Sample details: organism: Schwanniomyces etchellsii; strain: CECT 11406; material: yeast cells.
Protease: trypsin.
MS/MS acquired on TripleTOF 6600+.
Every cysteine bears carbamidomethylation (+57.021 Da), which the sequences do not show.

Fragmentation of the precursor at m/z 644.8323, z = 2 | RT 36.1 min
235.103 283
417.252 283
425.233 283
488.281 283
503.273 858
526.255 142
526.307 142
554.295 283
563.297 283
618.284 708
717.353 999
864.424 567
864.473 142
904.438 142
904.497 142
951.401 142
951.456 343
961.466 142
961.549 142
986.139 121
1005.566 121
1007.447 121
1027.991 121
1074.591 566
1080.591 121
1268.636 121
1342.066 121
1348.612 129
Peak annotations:
503.273 → y4
618.284 → y5
717.353 → y6
864.424 → y7
951.456 → y8
425.233 → b4
554.295 → b5-H2O
Peptide candidates: {"(pyro)-QILSFVDPCVK": "99%"}
Mods: cyclisation to pyroglutamate on the N-terminus
Elemental formula: C59H93N13O17S
Theoretical neutral mass: 1287.6533 Da
Error: -2.5 ppm
Share of listed intensity explained: 51%
Observed mass: 1287.650 Da